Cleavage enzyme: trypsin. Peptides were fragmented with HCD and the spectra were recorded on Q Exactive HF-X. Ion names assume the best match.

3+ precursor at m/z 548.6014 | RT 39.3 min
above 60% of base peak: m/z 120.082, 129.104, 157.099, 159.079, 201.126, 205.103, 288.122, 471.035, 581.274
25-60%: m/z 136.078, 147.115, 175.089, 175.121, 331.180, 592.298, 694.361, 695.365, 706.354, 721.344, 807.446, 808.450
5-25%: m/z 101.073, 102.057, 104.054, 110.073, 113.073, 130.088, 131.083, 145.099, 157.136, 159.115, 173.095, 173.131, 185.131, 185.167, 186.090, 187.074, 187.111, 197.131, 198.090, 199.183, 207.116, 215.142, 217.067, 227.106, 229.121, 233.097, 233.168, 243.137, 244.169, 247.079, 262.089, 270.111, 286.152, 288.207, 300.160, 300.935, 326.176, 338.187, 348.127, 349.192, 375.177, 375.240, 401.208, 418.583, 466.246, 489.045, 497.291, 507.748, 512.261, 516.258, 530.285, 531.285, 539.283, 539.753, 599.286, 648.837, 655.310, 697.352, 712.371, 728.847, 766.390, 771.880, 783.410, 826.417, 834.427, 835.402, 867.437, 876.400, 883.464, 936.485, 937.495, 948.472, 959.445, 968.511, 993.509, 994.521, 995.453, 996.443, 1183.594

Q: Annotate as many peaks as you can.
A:
* 147.12 = y1 +K
* 349.19 = y2 +W[Oxidation]
* 512.26 = y3 +Y
* 599.29 = y4 +S
* 712.37 = y5 +L
* 826.42 = y6 +N
* 1183.59 = y10
* 592.30 = y10²⁺
* 648.84 = y11²⁺ +I
* 706.35 = y12²⁺ +D
* 771.88 = y13²⁺ +M
* 233.10 = b2 +TM
* 348.13 = b3 +D
* 129.10 = y1-H2O
* 130.09 = y1-NH3
* 331.18 = y2-H2O
* 581.27 = y4-H2O
* 694.36 = y5-H2O
* 937.50 = y7-NH3
* 697.35 = y12-H2O²⁺
* 205.10 = a2
* 104.05 = imm(M)
* 136.08 = imm(Y)

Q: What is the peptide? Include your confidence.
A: TMDIGGDKNLSYW[Oxidation]K, high, 90%

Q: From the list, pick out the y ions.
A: y1, y2, y3, y4, y5, y6, y10, y11, y12 and y13.